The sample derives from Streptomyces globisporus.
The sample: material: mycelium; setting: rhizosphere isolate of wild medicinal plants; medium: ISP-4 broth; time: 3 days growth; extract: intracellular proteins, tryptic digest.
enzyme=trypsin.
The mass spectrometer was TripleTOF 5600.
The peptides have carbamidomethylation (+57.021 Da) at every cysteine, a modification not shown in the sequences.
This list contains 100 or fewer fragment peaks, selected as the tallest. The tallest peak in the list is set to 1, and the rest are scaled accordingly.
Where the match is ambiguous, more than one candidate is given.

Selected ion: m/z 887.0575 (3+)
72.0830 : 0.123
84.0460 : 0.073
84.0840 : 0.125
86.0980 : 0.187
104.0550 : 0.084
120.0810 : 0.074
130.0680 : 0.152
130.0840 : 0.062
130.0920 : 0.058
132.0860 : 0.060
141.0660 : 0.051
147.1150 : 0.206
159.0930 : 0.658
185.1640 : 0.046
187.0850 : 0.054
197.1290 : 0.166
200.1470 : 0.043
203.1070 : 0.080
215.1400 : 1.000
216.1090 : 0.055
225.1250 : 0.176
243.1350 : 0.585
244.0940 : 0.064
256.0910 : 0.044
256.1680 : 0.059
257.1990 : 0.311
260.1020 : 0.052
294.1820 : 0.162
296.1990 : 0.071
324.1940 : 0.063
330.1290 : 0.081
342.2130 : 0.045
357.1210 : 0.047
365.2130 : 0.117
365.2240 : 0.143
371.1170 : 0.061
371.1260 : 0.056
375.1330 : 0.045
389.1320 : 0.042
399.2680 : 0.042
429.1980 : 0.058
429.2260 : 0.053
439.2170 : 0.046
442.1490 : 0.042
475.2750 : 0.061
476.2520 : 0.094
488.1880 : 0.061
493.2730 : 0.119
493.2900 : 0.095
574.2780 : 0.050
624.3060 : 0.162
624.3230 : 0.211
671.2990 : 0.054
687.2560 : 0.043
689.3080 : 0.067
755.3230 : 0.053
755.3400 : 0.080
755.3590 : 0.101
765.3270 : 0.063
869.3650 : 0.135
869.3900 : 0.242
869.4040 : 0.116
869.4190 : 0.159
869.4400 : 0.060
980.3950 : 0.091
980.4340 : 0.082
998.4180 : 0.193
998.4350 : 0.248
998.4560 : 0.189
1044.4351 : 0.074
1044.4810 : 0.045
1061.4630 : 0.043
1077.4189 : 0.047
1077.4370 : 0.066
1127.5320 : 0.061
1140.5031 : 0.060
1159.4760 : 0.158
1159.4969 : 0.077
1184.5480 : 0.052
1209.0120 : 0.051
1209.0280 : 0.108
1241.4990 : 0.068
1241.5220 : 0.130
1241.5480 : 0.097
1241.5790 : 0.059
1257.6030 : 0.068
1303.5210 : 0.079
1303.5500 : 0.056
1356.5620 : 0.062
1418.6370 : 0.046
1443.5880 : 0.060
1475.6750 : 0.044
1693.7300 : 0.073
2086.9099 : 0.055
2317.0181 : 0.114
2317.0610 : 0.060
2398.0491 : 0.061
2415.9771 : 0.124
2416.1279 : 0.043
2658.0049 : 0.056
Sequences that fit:
1) ELVDDGTAKTDASDGWENMMQAFK (0.99)
Modifications: none; Molecular formula: C112H171N29O42S2; Mass error: -2.7 ppm; Explained intensity: 50%; Cleavages seen: 15 of 23; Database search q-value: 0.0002; Protein match: Maltodextrin ABC transporter, substrate-binding protein MdxE (SGL43_01338, A0ABM9GUI5); Organism: Streptomyces globisporus; Measured neutral mass: 2658.151 Da; Order taken from the database: E1-L2, G6-A12
Peaks accounted for: 147.12 [y1]; 294.18 [y2]; 365.21 [y3]; 493.27 [y4]; 624.32 [y5]; 755.36 [y6]; 869.40 [y7]; 998.44 [y8]; 1241.55 [y10]; 1356.56 [y11]; 1443.59 [y12]; 1044.48 [y19(2+)]; 1159.50 [y21(2+)]; 1209.03 [y22(2+)]; 243.14 [b2]; 1418.64 [b14]; 1475.68 [b15]; 130.08 [y1-NH3]; 476.25 [y4-NH3]; 980.43 [y8-H2O]; 225.13 [b2-H2O]; 324.19 [b3-H2O]; 439.22 [b4-H2O]; 1127.53 [b11-H2O]; 215.14 [a2]; 244.09 [int. EN]; 330.13 [int. VDD]; 357.12 [int. ENM-H2O]; 375.13 [int. ENM]; 389.13 [int. DDGT]; 72.08 [imm. V]; 84.05 [imm. E-H2O]; 86.10 [imm. L/I]; 104.06 [imm. M]; 120.08 [imm. F]; 159.09 [imm. W]